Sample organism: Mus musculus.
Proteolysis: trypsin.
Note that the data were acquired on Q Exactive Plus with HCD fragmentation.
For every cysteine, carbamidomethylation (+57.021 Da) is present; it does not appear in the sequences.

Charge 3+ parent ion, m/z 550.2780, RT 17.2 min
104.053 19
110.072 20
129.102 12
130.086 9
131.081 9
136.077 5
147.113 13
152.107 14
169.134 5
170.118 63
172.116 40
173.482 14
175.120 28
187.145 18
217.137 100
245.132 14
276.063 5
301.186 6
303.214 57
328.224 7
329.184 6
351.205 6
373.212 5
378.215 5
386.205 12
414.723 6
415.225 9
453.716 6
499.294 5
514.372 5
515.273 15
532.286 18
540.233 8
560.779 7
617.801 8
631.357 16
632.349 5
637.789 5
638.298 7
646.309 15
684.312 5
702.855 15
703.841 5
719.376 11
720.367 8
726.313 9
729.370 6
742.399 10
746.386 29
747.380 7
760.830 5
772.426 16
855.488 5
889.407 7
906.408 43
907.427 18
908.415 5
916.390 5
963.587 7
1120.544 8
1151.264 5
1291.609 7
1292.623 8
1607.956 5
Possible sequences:
1. MILGNK[hydroxyisobutyryl]CDVNDKR [90%]
Explained intensity: 49%
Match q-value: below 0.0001
Protein: Ras-related protein Rab-8A (Rab8a, P55258)
Organism: Mus musculus
Stretches of unproven order: M1-I2, N10-D11
Labelled peaks:
- 175.120: y1
- 303.214: y2
- 532.286: y4
- 631.357: y5
- 746.386: y6
- 906.408: y7
- 453.716: y7^2
- 1120.544: y8
- 560.779: y8^2
- 617.801: y9^2
- 1291.609: y10
- 646.309: y10^2
- 702.855: y11^2
- 245.132: b2
- 637.789: y10-NH3^2
- 217.137: a2
- 276.063: int. CD
- 301.186: int. NK[hydroxyisobutyryl]-CO
- 329.184: int. NK[hydroxyisobutyryl]
- 386.205: int. GNK[hydroxyisobutyryl]
- 104.053: immonium M
- 1292.623: y10 iso1